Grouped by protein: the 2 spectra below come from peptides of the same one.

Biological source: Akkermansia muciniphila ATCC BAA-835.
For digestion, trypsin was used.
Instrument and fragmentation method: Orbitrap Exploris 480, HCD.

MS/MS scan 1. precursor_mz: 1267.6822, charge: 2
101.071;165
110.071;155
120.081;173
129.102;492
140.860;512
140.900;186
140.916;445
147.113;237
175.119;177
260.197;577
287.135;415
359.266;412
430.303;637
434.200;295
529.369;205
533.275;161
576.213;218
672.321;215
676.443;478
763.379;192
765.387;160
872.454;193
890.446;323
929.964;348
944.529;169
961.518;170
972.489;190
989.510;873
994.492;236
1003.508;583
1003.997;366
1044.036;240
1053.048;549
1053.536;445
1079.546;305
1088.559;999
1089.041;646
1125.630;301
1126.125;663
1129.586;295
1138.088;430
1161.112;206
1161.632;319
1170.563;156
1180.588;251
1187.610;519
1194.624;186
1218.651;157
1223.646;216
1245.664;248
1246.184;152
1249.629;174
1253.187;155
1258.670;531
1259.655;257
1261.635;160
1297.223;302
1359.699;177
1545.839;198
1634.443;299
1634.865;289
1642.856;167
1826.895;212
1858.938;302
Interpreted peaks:
- 147.113: y1+
- 260.197: y2+
- 359.266: y3+
- 430.303: y4+
- 529.369: y5+
- 676.443: y6+
- 1545.839: y15+
- 890.446: b9+
- 989.510: b10+
- 1187.610: b12+
- 765.387: b16++
- 1642.856: b17+
- 872.454: b18++
- 1858.938: b19+
- 929.964: b19++
- 1003.508: b20++
- 1053.048: b21++
- 1088.559: b22++
- 1138.088: b23++
- 1194.624: b24++
- 129.102: y1-H2O+
- 972.489: b10-NH3+
- 994.492: b20-H2O++
- 1044.036: b21-H2O++
- 1079.546: b22-H2O++
- 1129.586: b23-NH3++
- 961.518: a10+
- 1258.670: p-H2O++
- 120.081: Imm-F
Rank 1: GSLNGASFRVPTPTGSLTDFVAVLK
Estimated probability: 0.99

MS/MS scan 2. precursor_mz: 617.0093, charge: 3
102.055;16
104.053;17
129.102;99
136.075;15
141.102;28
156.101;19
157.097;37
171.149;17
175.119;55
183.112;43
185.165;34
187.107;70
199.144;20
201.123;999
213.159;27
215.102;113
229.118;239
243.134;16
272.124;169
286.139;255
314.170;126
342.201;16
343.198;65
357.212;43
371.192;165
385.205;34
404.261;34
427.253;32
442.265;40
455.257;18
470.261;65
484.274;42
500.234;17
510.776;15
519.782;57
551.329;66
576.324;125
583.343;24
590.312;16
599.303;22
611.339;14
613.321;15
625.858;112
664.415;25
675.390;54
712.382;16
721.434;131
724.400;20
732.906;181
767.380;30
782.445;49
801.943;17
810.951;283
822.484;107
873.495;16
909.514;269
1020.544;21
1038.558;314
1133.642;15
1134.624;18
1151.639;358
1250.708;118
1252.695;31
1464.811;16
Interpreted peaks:
- 175.119: y1+
- 404.261: y3+
- 551.329: y4+
- 664.415: y5+
- 721.434: y6+
- 822.484: y7+
- 909.514: y8+
- 455.257: y8++
- 1038.558: y9+
- 519.782: y9++
- 1151.639: y10+
- 576.324: y10++
- 1250.708: y11+
- 625.858: y11++
- 675.390: y12++
- 1464.811: y13+
- 732.906: y13++
- 782.445: y14++
- 810.951: y15++
- 229.118: b2+
- 286.139: b3+
- 385.205: b4+
- 500.234: b5+
- 599.303: b6+
- 1020.544: y9-H2O+
- 510.776: y9-H2O++
- 1134.624: y10-NH3+
- 801.943: y15-H2O++
- 201.123: a2+
- 357.212: a4+
- 129.102: int GV-CO
- 157.097: int GV
- 171.149: int VV-CO
- 185.165: int VL-CO
- 187.107: int VD-CO
- 199.144: int VV
- 213.159: int VL
- 215.102: int VD
- 243.134: int LE
- 272.124: int GVD
- 314.170: int VDV
- 342.201: int VLE
- 371.192: int GVDV
- 427.253: int DVVL
- 102.055: Imm-E
Rank 1: DLGVDVVLESTGLFTKR
Estimated probability: 0.99

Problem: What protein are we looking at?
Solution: Glyceraldehyde-3-phosphate dehydrogenase (Amuc_1417, B2UKW7).

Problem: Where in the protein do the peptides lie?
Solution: DLGVDVVLESTGLFTKR (86-102), GSLNGASFRVPTPTGSLTDFVAVLK (224-248).

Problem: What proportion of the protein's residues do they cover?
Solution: They cover 12% of the protein, 42 of its 341 residues.